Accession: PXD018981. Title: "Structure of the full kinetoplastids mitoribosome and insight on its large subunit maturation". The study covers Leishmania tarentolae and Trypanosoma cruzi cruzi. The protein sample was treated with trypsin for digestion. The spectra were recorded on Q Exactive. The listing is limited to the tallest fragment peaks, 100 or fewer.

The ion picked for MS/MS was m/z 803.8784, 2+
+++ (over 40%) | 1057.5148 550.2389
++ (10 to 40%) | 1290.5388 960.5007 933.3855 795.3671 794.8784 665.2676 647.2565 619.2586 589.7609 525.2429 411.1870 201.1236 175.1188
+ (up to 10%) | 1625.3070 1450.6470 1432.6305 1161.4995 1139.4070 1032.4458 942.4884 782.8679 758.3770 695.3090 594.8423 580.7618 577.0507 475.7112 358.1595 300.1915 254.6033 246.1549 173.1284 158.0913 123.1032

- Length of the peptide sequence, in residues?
  14 amino acid residues.

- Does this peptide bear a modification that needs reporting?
  Yes, list deamidation on N9 and carbamidomethylation on C11.

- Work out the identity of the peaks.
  [(175.1188, "y1"), (246.1549, "y2"), (550.2389, "y5"), (665.2676, "y6"), (411.1870, "y7++"), (475.7112, "y8++"), (525.2429, "y9++"), (589.7609, "y10++"), (201.1236, "b2"), (300.1915, "b3"), (942.4884, "b8"), (1057.5148, "b9"), (1432.6305, "b13"), (158.0913, "y1-NH3"), (647.2565, "y6-H2O"), (933.3855, "y8-NH3"), (1032.4458, "y9-NH3"), (1161.4995, "y10-NH3"), (580.7618, "y10-H2O++"), (1290.5388, "y11-NH3"), (695.3090, "y12-NH3++"), (173.1284, "a2"), (794.8784, "p-H2O++"), (795.3671, "p-NH3++"), (358.1595, "internal-VEE")]

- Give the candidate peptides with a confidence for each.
  SLVEEVERN[Deamidated]GC[Carbamidomethyl]SAR
Certainty: 99%

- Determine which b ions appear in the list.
  b2, b3, b8, b9 and b13.